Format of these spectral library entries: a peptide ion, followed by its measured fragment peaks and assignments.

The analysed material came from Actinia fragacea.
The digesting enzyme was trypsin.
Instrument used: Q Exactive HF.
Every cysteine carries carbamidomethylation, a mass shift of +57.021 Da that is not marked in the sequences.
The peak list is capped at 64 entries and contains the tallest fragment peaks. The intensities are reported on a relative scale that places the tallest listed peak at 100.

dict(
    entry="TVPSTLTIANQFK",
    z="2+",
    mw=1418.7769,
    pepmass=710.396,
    m_z=np.array([173.128, 821.449, 1219.665, 607.318, 1122.612, 610.335, 1035.580, 268.128, 237.123, 720.401, 185.092, 934.531, 509.288, 129.102, 286.139, 201.123, 136.075, 157.097, 147.112, 536.280, 482.259, 692.304, 120.081, 294.180, 101.071, 793.351, 381.211, 212.102, 167.081, 215.138, 628.306, 399.222, 371.227, 265.117, 500.270, 110.071, 187.144, 1156.531, 601.330, 130.086, 334.139, 240.097, 143.081, 577.753, 464.248, 729.353, 1132.602, 595.342, 1074.509, 1092.535, 952.542, 906.430, 175.118, 197.128, 804.427, 210.633, 352.148, 353.217, 361.197, 744.278, 223.107, 1069.495, 422.237, 1202.646]),
    relInt=np.array([100.0, 82.1, 49.0, 48.5, 46.8, 45.2, 42.5, 41.9, 41.1, 39.6, 35.4, 32.8, 27.2, 26.9, 26.9, 24.4, 24.3, 22.2, 21.8, 21.2, 20.4, 19.6, 19.4, 15.9, 15.0, 14.3, 14.2, 13.9, 13.4, 12.6, 12.2, 11.9, 11.9, 11.4, 10.7, 10.6, 10.4, 10.3, 9.7, 8.6, 8.5, 8.5, 8.5, 8.4, 7.3, 7.2, 7.2, 7.2, 7.0, 7.0, 6.5, 6.2, 6.0, 5.9, 5.7, 5.7, 5.6, 5.4, 5.3, 5.2, 5.1, 5.1, 5.1, 4.9]),
    ann=["a2", "y7", "y11", "y5", "y10", "y11^2", "y9", "internal-PST-H2O", "", "y6", "internal-PS", "y8", "y9-H2O^2", "y1-H2O", "internal-PST", "b2", "", "internal-PS-CO", "y1", "y4", "", "", "immonium F", "y2", "immonium Q", "", "", "", "internal-PS-H2O", "internal-TL", "", "internal-PSTL", "", "", "internal-PSTLT", "", "internal-TL-CO", "", "y11-H2O^2", "y1-NH3", "", "", "", "", "", "", "", "", "", "", "", "", "", "internal-VP", "y7-NH3", "", "", "", "", "", "", "", "y3", "y11-NH3"]
)
Confidence in the match: high, 99%